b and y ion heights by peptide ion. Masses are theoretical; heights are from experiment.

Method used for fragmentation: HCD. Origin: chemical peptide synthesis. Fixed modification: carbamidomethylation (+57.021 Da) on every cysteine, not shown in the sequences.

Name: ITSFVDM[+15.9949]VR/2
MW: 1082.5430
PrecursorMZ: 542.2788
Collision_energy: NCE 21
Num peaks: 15
175.119 4 y1
215.139 60 b2
274.187 2 y2
302.171 3 b3
391.697 3 y6(2+)
435.213 21 y7(2+)
449.239 3 b4
485.737 14 y8(2+)
536.250 27 y4
548.308 4 b5
635.318 29 y5
782.387 19 y6
869.419 100 y7
909.439 2 b8
970.466 20 y8

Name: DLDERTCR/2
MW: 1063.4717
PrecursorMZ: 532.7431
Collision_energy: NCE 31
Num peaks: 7
175.119 4 y1
229.118 2 b2
296.653 6 y4(2+)
361.174 100 y5(2+)
418.688 36 y6(2+)
436.197 2 y3
475.230 42 y7(2+)

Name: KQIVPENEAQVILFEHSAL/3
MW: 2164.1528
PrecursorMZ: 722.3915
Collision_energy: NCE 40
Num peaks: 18
132.102 48 y1
203.139 4 y2
257.161 12 b2
370.245 22 b3
427.230 42 y4
469.313 100 b4
469.751 9 b8(2+)
556.273 14 y5
569.299 4 b10(2+)
695.409 22 b6
703.341 13 y6
805.451 6 b14(2+)
809.452 22 b7
816.425 16 y7
929.509 9 y8
938.494 14 b8
1009.531 13 b9
1137.590 10 b10

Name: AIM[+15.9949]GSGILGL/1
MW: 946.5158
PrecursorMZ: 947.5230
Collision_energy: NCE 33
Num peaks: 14
132.102 2 y1
185.128 22 b2
189.123 3 y2
302.207 14 y3
332.164 43 b3
389.185 20 b4
415.292 1 y4
476.217 17 b5
533.239 100 b6
616.366 2 y7
646.323 52 b7
759.407 6 b8
763.402 3 y8
816.428 2 b9

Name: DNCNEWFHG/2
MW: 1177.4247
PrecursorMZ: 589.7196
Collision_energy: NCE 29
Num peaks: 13
213.098 100 y2
230.077 70 b2
360.167 93 y3
390.108 27 b3
475.185 39 y7(2+)
504.151 4 b4
532.206 6 y8(2+)
546.246 83 y4
633.193 14 b5
675.289 46 y5
789.331 64 y6
819.273 3 b6
949.362 57 y7

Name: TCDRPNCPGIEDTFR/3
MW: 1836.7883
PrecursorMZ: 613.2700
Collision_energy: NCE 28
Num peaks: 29
175.119 8 y1
262.086 18 b2
322.187 4 y2
372.658 7 b6(2+)
377.113 3 b3
390.698 4 y6(2+)
423.235 23 y3
452.674 56 b7(2+)
467.735 77 y8(2+)
501.200 4 b8(2+)
529.711 41 b9(2+)
533.214 9 b4
538.262 30 y4
547.750 9 y9(2+)
586.253 11 b10(2+)
650.774 2 b11(2+)
653.298 4 y11(2+)
667.305 100 y5
731.349 12 y12(2+)
744.309 21 b6
780.389 28 y6
788.862 71 y13(2+)
837.410 40 y7
868.878 25 y14(2+)
904.340 37 b7
934.463 69 y8
1058.414 21 b9
1094.494 2 y9
1171.498 2 b10

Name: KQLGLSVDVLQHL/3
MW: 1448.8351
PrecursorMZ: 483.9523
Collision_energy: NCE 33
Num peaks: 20
132.102 10 y1
255.655 5 y4(2+)
257.161 4 b2
269.161 100 y2
305.190 10 y5(2+)
314.195 3 b6(2+)
370.245 11 b3
397.219 22 y3
421.243 3 b8(2+)
427.266 14 b4
510.303 52 y4
540.350 31 b5
609.372 57 y5
627.382 51 b6
724.399 52 y6
726.451 9 b7
823.467 7 y7
841.478 31 b8
910.499 2 y8
940.546 4 b9

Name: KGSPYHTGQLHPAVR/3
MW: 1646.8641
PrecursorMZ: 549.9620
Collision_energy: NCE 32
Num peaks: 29
175.119 11 y1
186.124 6 b2
273.156 8 b3
290.172 11 y5(2+)
335.669 6 b6(2+)
345.224 3 y3
414.704 5 b8(2+)
439.254 3 y8(2+)
442.277 100 y4
478.733 14 b9(2+)
489.778 12 y9(2+)
533.272 7 b5
535.275 9 b10(2+)
558.307 19 y10(2+)
579.336 25 y5
603.804 19 b11(2+)
639.839 7 y11(2+)
670.331 5 b6
687.849 4 b13(2+)
688.365 26 y12(2+)
692.420 10 y6
731.881 5 y13(2+)
737.383 5 b14(2+)
760.392 47 y14(2+)
828.400 5 b8
877.500 16 y8
956.458 6 b9
978.548 15 y9
1069.542 19 b10